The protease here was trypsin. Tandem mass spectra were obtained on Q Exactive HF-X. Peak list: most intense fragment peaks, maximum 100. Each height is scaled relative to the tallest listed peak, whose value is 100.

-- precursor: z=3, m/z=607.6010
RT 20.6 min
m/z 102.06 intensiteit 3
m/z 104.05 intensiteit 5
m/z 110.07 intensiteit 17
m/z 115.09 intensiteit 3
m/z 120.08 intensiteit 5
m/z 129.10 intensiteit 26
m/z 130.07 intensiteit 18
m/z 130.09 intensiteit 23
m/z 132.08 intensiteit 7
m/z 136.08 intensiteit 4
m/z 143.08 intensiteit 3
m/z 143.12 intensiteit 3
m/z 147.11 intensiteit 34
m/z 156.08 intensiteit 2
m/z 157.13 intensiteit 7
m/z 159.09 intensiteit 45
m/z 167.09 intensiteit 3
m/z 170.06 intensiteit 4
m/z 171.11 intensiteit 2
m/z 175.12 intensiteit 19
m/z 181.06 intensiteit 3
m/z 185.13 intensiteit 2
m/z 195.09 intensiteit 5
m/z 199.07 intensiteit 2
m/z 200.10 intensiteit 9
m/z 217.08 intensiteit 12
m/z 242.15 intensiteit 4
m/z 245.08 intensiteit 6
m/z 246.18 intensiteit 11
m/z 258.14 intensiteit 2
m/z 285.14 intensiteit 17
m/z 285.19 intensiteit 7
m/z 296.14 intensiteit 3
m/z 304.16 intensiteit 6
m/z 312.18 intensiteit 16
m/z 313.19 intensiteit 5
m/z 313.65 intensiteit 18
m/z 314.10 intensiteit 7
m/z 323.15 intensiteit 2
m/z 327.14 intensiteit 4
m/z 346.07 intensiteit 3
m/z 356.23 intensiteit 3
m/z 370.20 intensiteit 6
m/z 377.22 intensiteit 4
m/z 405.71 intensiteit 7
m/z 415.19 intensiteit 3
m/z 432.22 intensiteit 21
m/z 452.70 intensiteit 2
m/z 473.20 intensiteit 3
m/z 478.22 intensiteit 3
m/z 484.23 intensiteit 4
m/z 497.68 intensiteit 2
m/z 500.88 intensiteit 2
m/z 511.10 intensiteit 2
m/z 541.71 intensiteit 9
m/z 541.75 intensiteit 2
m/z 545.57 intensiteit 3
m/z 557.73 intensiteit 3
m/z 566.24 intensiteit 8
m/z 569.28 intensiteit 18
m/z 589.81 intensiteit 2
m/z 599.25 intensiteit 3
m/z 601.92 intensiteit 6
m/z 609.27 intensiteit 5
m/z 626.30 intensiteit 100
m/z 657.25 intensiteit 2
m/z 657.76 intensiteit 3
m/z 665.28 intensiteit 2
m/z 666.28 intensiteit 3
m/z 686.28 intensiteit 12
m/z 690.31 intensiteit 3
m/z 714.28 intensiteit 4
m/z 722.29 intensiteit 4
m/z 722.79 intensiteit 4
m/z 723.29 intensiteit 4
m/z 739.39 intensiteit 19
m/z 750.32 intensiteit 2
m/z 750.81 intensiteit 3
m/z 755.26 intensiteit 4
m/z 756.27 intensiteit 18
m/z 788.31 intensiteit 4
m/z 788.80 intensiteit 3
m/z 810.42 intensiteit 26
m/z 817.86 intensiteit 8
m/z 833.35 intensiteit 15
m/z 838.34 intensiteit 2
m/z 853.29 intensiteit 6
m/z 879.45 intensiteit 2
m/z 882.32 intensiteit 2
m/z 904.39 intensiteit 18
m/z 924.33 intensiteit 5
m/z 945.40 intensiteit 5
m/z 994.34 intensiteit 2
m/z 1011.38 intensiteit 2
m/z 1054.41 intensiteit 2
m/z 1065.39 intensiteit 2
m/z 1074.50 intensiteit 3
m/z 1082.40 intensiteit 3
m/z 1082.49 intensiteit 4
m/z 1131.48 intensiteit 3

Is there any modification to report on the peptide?
Yes, the following: oxidation on M4.

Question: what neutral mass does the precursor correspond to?
The calculation (m/z − 1.00728) × 3 returns 1819.781 Da.

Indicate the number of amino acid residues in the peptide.
15 amino acid residues.

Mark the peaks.
175.12 [y1 +R] | 304.16 [y2 +E] | 432.22 [y3 +Q] | 569.28 [y4 +H] | 285.14 [y4^2+] | 626.30 [y5 +G] | 313.65 [y5^2+] | 739.39 [y6 +I] | 370.20 [y6^2+] | 810.42 [y7 +A] | 405.71 [y7^2+] | 245.08 [b2 +DE] | 722.29 [b6] | 1011.38 [b8 +WC] | 541.71 [b9^2+ +A] | 415.19 [y3-NH3] | 609.27 [y5-NH3] | 1082.49 [y9-NH3] | 541.75 [y9-NH3^2+] | 994.34 [b8-NH3] | 497.68 [b8-NH3^2+] | 1065.39 [b9-NH3] | 686.28 [b12-H2O^2+] | 750.81 [b13-NH3^2+] | 217.08 [a2] | 601.92 [precursor-NH3^3+] | 143.12 [internal IG-CO] | 157.13 [internal AI-CO] | 167.09 [internal GH-CO] | 171.11 [internal IG] | 185.13 [internal AI] | 195.09 [internal GH] | 242.15 [internal AIG] | 323.15 [internal GHQ] | 478.22 [internal CM[+15.9949]VK] | 102.06 [imm. E] | 104.05 [imm. M] | 110.07 [imm. H] | 159.09 [imm. W]

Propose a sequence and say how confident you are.
DECM[+15.9949]VKWCAIGHQER, probability 0.98

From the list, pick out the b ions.
b2, b6, b8 and b9.

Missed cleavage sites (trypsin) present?
Cleavage was missed after K6, for a total of 1.

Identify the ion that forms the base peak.
The ion at m/z 626.30 is y5, corresponding to the last 5 residues (GHQER), charge 1+.

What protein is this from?
Serotransferrin (TF, Q29443, Bos taurus), residues 360 to 374.